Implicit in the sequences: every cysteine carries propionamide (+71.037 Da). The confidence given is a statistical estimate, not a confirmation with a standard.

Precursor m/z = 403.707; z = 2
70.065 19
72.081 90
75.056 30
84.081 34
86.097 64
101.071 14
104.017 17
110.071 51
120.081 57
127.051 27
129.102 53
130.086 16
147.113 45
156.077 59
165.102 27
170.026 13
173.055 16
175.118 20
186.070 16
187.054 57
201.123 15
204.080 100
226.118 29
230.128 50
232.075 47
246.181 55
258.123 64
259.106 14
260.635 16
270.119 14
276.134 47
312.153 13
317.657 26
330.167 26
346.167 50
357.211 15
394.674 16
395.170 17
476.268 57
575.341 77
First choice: GCVTEVK
Match confidence: probable
Modified residues: only the fixed ones
Chemical formula: C33H59N9O12S
Matched intensity: 46%
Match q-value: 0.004
Protein match: Cathepsin S (CTSS, P25326)
Residues: 125-131
Ions assigned: 204.080 a2, 72.081 imm. V, 575.341 y5, 476.268 y4, 246.181 y2, 129.102 y1-18, 230.128 y4-17^2+, 232.075 b2, 147.113 y1, 84.081 imm. K-17, 330.167 int VTE, 130.086 y1-17, 357.211 y3-18, 312.153 int VTE-18

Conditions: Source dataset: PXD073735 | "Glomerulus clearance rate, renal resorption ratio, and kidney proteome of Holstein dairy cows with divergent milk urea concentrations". The specimen is from Bos taurus. Recorded for this sample: strain: German Holstein; material: kidney cortex and medulla; medium: total mixed ration, 15% crude protein. Protease for the digest: trypsin. MS used: Q Exactive HF.